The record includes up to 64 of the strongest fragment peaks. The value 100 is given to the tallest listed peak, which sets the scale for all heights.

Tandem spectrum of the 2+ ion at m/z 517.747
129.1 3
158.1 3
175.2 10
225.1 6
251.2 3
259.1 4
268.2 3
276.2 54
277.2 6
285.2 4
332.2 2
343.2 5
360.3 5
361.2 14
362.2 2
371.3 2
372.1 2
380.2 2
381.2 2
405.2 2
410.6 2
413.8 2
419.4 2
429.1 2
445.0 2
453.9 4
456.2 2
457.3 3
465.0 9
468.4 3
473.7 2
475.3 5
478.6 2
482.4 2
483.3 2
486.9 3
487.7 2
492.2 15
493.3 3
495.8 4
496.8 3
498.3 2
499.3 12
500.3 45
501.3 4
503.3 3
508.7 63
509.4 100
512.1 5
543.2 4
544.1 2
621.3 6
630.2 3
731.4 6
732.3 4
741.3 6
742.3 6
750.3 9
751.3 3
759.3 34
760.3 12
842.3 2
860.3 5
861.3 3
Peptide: QREESETR
Assignment confidence: 99%
Modifications: none
Formula: C39H67N15O18
Theoretical neutral mass: 1033.4789 Da
Bonds covered: 6 of 7
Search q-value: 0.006
Peak identities:
y1-NH3 158.1
y1 175.2
y2-NH3 259.1
b2-NH3 268.2
y2 276.2
b2 285.2
y3 405.2
y4-NH3 475.3
y4 492.2
y4 13C 493.3
precursor-H2O++ 508.7
b4 543.2
b4 13C 544.1
y5 621.3
b5 630.2
b6-H2O 741.3
b6-NH3 742.3
y6 750.3
y6 13C 751.3
b6 759.3
b6 13C 760.3
b7-H2O 842.3
b7 860.3
b7 13C 861.3

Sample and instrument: The sample was taken from Mus musculus. Proteolytic enzyme: trypsin. Fragmented by HCD. MS2 resolution: low (0.5 m/z tolerance).